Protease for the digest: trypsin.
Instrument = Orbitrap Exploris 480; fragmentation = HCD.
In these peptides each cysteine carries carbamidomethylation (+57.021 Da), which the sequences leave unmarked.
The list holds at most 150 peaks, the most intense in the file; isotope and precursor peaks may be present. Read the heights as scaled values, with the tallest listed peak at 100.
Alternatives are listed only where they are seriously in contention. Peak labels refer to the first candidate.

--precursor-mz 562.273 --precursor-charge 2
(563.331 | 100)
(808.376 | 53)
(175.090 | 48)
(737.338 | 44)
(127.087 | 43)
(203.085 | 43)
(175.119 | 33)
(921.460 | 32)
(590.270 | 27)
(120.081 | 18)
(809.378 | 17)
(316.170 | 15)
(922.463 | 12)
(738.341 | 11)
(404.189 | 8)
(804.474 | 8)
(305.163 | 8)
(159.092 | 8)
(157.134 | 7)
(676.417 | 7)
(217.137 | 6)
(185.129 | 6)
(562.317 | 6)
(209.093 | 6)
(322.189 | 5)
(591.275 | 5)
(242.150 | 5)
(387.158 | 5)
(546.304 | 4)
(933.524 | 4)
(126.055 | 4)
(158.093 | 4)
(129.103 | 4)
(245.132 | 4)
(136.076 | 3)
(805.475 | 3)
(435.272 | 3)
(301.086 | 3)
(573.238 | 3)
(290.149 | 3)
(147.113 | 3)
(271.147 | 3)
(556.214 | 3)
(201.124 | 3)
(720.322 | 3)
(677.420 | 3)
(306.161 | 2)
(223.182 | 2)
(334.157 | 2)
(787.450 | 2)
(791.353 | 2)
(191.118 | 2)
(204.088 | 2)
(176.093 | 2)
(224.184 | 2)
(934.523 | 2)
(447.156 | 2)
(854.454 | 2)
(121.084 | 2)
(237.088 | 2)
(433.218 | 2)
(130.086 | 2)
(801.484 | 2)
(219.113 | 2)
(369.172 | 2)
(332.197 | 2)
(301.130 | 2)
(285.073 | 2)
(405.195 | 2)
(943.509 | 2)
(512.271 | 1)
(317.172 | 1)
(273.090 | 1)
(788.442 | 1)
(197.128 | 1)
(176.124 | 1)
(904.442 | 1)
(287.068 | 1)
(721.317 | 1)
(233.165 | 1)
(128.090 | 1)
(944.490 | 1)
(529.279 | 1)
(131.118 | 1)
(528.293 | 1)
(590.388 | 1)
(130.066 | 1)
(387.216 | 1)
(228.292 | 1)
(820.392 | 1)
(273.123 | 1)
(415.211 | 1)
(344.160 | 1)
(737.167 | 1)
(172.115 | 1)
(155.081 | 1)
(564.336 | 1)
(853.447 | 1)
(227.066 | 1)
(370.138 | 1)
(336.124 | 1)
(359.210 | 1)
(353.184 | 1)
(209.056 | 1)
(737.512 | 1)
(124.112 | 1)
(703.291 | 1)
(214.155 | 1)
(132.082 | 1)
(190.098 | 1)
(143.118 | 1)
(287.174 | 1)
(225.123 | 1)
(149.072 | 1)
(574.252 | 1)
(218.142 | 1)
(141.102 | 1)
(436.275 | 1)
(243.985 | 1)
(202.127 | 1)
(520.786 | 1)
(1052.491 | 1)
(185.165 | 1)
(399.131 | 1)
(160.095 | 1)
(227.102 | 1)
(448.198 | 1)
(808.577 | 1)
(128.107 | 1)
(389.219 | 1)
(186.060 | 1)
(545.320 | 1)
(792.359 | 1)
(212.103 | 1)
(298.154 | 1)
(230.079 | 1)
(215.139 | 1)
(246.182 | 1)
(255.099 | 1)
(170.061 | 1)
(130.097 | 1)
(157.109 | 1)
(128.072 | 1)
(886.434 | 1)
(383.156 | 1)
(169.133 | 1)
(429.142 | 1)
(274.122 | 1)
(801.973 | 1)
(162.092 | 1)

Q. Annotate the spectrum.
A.
* 175.119 = y1
* 290.149 = y2
* 404.189 = y3
* 590.270 = y4
* 737.338 = y5
* 369.172 = y5++
* 808.376 = y6
* 921.460 = y7
* 1052.491 = y8
* 203.085 = b2
* 316.170 = b3
* 157.109 = y1-H2O
* 158.093 = y1-NH3
* 273.123 = y2-NH3
* 573.238 = y4-NH3
* 791.353 = y6-NH3
* 904.442 = y7-NH3
* 175.090 = a2
* 157.134 = internal LA-CO
* 185.129 = internal LA
* 191.118 = internal AF-CO
* 217.137 = internal ML-CO
* 219.113 = internal AF
* 230.079 = internal ND
* 245.132 = internal ML
* 301.130 = internal WN
* 306.161 = internal FW-CO
* 332.197 = internal LAF
* 334.157 = internal FW
* 405.195 = internal AFW
* 448.198 = internal FWN
* 120.081 = imm. F
* 159.092 = imm. W
* 121.084 = imm. F M+1
* 160.095 = imm. W M+1
* 176.093 = a2 M+1
* 176.124 = y1 M+1
* 204.088 = b2 M+1
* 218.142 = internal ML-CO M+1
* 317.172 = b3 M+1
* 591.275 = y4 M+1
* 738.341 = y5 M+1
* 792.359 = y6-NH3 M+1
* 809.378 = y6 M+1
* 922.463 = y7 M+1

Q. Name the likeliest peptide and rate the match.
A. AMLAFWNDR, probability 99%